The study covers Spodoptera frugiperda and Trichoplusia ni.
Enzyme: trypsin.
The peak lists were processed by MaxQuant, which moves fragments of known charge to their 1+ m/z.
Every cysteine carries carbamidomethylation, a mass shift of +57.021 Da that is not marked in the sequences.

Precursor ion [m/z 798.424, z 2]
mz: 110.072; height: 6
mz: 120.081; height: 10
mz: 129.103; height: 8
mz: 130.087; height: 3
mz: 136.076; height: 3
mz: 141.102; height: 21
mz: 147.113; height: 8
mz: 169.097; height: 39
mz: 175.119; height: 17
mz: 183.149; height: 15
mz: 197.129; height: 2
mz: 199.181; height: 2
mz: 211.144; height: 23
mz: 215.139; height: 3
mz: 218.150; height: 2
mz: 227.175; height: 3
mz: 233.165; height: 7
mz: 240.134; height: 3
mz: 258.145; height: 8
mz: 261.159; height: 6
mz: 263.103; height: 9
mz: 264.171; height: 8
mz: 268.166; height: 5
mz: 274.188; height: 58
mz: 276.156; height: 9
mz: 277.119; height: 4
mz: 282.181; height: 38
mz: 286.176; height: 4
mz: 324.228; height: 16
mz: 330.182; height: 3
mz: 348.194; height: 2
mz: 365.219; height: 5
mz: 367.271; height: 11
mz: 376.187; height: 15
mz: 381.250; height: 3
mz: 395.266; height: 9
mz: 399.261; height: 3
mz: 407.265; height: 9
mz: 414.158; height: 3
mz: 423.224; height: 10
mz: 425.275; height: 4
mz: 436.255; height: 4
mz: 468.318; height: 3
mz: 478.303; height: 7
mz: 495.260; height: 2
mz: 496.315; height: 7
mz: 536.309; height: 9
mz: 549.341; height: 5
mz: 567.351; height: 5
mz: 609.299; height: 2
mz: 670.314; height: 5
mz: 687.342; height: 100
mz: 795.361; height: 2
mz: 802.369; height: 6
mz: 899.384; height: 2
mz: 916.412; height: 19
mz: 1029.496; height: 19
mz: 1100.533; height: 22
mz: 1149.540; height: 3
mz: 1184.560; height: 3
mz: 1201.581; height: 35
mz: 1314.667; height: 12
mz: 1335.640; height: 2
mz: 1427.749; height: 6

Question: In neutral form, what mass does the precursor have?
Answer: (m/z − 1.00728) × 2 = 1594.833 Da.

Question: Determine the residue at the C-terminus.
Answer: Residue: arginine (R).

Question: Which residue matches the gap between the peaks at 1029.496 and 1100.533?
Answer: The gap equals 71.037 and corresponds to alanine (A), which has a residue mass of 71.037.

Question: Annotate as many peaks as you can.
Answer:
a2 141.102
b2 169.097
y1 175.119
internal-PL-CO 183.149
internal-LT-H2O 197.129
internal-LL-CO 199.181
internal-PL 211.144
internal-LT 215.139
internal-LL 227.175
b3-H2O 264.171
internal-LTA-H2O 268.166
y2 274.188
b3 282.181
internal-LTA 286.176
internal-PLL 324.228
a4 367.271
b4 395.266
internal-LLTA 399.261
internal-PLLT 425.275
a5 468.318
b5-H2O 478.303
b5 496.315
b6-H2O 549.341
b6 567.351
y6-NH3 670.314
y6 687.342
y7 802.369
y8-NH3 899.384
y8 916.412
y9 1029.496
y10 1100.533
y11-NH3 1184.560
y11 1201.581
y12 1314.667
y13 1427.749

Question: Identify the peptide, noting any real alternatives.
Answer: APLLTAINDPNSDVR
Confidence: 99%

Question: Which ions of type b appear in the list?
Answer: b2, b3, b4, b5 and b6.